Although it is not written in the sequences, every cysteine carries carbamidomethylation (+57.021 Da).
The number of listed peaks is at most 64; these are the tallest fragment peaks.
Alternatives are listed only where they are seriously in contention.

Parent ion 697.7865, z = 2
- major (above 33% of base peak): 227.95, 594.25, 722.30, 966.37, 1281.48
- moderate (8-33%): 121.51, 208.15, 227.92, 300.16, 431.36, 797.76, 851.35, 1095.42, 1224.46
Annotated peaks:
- 300.16: b3
- 594.25: y4
- 722.30: y5
- 851.35: y6
- 966.37: y7
- 1095.42: y8
- 1224.46: y9
- 1281.48: y10
Proposed sequence: LGEEDEQGW[Oxidation]CR
Est. probability: 70%
Alternative assignments: none of these (prob. 30%)
Precursor neutral mass: 1393.558 Da

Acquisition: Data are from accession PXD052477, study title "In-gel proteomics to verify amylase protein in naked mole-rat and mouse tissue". Organisms in this study: Mus musculus and Heterocephalus glaber. The study asks how naked mole-rat hearts handle glycogen under anoxia and whether amylase protein is present in naked mole-rat and mouse organs. Heart, liver and brain homogenates from both species were separated by SDS-PAGE, and bands in the expected amylase size ranges were excised and analysed by proteomics to verify amylase. Recorded for this sample: extract: in-gel tryptic digest. Cleavage enzyme: trypsin. Tandem mass spectra were obtained on Orbitrap Exploris 480 by means of HCD fragmentation.